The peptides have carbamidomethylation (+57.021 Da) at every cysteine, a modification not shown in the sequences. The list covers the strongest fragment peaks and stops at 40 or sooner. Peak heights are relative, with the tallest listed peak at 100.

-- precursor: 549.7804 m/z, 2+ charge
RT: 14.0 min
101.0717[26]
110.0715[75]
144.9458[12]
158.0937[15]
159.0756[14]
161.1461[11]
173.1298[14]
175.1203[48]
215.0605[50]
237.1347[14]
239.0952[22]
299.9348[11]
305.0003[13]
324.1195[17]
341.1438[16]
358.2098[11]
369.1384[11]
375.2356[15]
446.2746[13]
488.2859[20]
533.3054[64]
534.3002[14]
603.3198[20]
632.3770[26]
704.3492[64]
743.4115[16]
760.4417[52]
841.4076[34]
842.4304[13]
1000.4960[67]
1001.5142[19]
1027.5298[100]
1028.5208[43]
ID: ASVHTDELAR
Est. probability: 0.99
Mods: none
Formula: C45H75N15O17
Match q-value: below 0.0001
Neutral mass: 1097.546 Da
Ions assigned:
ion	m/z
H immonium	110.07
y(1)-NH3	158.09
b(2)	159.08
y(1)	175.12
int(VH)	237.13
y(4)	488.29
y(5)	603.32
y(6)	704.35
y(7)	841.41
y(9)	1027.53

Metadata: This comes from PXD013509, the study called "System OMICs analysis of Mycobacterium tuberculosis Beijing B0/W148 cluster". Sample source (organism): Mycobacterium tuberculosis. Recorded for this sample: material: cells; medium: Middlebrook 7H9 with OADC; extract: whole-cell lysate, in-gel trypsin digest. The proteins had been digested by trypsin. Spectra from Q Exactive.